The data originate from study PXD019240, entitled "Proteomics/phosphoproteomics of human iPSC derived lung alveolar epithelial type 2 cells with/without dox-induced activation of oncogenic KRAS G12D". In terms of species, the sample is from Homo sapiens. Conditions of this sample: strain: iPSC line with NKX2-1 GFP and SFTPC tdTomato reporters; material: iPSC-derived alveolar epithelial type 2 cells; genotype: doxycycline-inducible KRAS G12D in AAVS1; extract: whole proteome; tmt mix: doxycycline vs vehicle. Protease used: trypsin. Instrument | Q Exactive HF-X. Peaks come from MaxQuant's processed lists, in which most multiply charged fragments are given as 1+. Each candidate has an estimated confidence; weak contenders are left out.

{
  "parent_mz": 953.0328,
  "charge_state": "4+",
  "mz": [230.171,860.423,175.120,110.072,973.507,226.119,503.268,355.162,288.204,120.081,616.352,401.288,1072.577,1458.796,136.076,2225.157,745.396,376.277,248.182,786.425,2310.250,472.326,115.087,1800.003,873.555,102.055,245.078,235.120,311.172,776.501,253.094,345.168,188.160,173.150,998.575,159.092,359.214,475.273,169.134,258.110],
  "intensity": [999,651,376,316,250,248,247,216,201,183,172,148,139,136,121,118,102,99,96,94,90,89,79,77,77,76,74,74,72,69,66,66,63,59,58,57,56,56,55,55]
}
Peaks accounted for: b3 503.27, b4 616.35, b5 745.40, b6 860.42, b7 973.51, b8 1072.58, b18 2225.16, a3 475.27, internal-PVN 311.17, internal-PQE 355.16, internal-PALK[+229.1629]H 776.50, internal-PPALK[+229.1629]H 873.56, immonium E 102.06, immonium H 110.07, whole tag 230.17
Proposed peptides:
1. [+229.1629]-GSEIEDLVLLDEESRPVNLPPALK[+229.1629]HPQELL 60%
Precursor neutral mass: 3808.102 Da